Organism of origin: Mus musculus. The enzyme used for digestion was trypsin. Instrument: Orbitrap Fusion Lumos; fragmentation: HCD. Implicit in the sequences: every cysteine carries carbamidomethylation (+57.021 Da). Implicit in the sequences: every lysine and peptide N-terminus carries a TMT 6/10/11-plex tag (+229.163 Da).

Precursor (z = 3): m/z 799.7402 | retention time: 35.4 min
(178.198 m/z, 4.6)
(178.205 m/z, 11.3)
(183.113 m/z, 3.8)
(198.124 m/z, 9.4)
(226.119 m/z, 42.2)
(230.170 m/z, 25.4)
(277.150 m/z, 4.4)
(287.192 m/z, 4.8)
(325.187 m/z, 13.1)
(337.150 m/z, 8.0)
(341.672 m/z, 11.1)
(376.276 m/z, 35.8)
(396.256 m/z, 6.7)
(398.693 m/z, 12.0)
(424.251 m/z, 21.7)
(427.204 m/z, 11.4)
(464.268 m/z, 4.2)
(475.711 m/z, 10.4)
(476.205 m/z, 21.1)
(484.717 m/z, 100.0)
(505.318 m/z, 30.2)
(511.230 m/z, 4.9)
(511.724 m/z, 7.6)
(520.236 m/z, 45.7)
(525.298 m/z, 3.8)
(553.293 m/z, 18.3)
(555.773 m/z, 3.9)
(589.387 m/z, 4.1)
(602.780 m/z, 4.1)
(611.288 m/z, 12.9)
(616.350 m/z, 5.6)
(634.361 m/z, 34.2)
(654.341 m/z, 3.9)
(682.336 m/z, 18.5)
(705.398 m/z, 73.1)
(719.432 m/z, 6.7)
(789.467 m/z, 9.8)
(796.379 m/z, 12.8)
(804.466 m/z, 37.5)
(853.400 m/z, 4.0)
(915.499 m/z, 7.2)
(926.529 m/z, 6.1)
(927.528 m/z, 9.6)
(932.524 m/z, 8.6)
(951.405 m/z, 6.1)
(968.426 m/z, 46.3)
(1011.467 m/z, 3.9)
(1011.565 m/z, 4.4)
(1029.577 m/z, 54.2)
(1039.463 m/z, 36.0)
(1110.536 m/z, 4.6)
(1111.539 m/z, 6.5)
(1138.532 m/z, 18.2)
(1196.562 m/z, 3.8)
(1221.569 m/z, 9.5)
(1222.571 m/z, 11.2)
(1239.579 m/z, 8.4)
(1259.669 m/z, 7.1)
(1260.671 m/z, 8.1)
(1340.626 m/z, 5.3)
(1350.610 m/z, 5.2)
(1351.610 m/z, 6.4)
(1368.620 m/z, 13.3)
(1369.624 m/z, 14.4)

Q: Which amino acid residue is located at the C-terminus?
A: Lysine, i.e. K.

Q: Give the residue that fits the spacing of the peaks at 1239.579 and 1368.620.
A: The gap comes to 129.041. The residue that fits is glutamate (E), residue mass 129.043.

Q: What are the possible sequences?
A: GHEENGDAVTEPQVAEEK
Certainty: 0.90
Runners-up: n/a

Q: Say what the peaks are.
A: b7 2+ (484.717), y4 (705.398), y7 (1029.577), b7 (968.426), b8 2+ (520.236), internal PQ (226.119), y5 (804.466), b8 (1039.463), y1 (376.276), y3 (634.361), y2 (505.318), tag ion (230.170), b2 (424.251), b7-NH3 2+ (476.205), b4 (682.336), b3 (553.293), b9 (1138.532), b11 iso1 (1369.624), b11 (1368.620), internal PQV (325.187), b10-H2O 2+ (611.288), b5 (796.379), b5 2+ (398.693), b6 2+ (427.204), b10-H2O iso1 (1222.571), b4 2+ (341.672), b7-H2O 2+ (475.711), b10-H2O (1221.569), internal PQ-CO (198.124), y6 (932.524), b10 (1239.579), y9 iso1 (1260.671), b8-NH3 2+ (511.724), y6-NH3 (915.499), y9 (1259.669), a2 (396.256), b11-H2O iso1 (1351.610), b7-NH3 (951.405), y3-H2O (616.350), a11 (1340.626), b11-H2O (1350.610), b8-H2O 2+ (511.230), b1 (287.192), a9 (1110.536), b3 2+ (277.150), y7-H2O (1011.565), b6 (853.400), b17 2+ (1011.467), a4 (654.341), a3 (525.298)

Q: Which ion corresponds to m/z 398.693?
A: The peak at m/z 398.693 is assigned to b5 2+, which represents the first 5 residues (GHEEN), charge 2+.

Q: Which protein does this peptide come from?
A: ATP-binding cassette sub-family F member 2 (Abcf2, Q99LE6), residues 26 to 43.